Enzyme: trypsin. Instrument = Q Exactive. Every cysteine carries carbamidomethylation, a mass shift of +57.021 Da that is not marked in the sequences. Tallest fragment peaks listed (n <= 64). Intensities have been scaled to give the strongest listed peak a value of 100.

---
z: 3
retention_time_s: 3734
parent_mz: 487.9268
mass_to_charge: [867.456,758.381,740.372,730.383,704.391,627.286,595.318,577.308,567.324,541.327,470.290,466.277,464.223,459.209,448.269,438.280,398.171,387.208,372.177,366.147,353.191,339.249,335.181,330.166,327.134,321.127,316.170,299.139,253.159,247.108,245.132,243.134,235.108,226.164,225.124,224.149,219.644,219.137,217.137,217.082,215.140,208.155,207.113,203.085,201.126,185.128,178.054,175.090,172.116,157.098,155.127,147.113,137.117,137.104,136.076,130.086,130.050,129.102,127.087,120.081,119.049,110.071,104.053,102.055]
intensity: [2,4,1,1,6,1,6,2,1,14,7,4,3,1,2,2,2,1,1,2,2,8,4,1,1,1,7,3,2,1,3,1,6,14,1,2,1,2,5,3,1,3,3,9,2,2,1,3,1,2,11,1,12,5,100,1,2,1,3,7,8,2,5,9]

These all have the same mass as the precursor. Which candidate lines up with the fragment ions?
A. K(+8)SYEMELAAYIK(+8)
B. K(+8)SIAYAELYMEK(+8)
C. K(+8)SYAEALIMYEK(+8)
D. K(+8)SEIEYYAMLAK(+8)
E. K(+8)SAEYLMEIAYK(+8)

Which one? D, K(+8)SEIEYYAMLAK(+8).

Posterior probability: 99%
Assignments:
m/z 136.076: immonium Y
m/z 226.164: y2
m/z 541.327: y5
m/z 137.117: y1-H2O
m/z 155.127: y1
m/z 203.085: int. AM
m/z 102.055: immonium E
m/z 339.249: y3
m/z 316.170: int. AML
m/z 470.290: y4
m/z 595.318: b5
m/z 235.108: int. YA
m/z 704.391: y6
m/z 104.053: immonium M
m/z 217.137: int. ML-CO
m/z 758.381: b6
m/z 335.181: b3-H2O
m/z 466.277: b4
m/z 175.090: int. AM-CO
m/z 299.139: int. YY-CO
m/z 207.113: int. YA-CO
m/z 245.132: int. ML
m/z 208.155: y2-H2O
m/z 217.082: int. SE
m/z 366.147: int. YAM
m/z 353.191: b3
m/z 224.149: b2
m/z 577.308: b5-H2O
m/z 398.171: int. YYA
m/z 438.280: a4
m/z 867.456: y7
m/z 185.128: int. LA
m/z 448.269: b4-H2O
m/z 567.324: a5
m/z 330.166: int. SEI
m/z 243.134: int. EI
m/z 327.134: int. YY
m/z 730.383: a6
m/z 459.209: int. SEIE
m/z 387.208: int. AMLA
m/z 225.124: int. EI-H2O
m/z 740.372: b6-H2O
m/z 215.140: int. EI-CO
m/z 372.177: int. EIE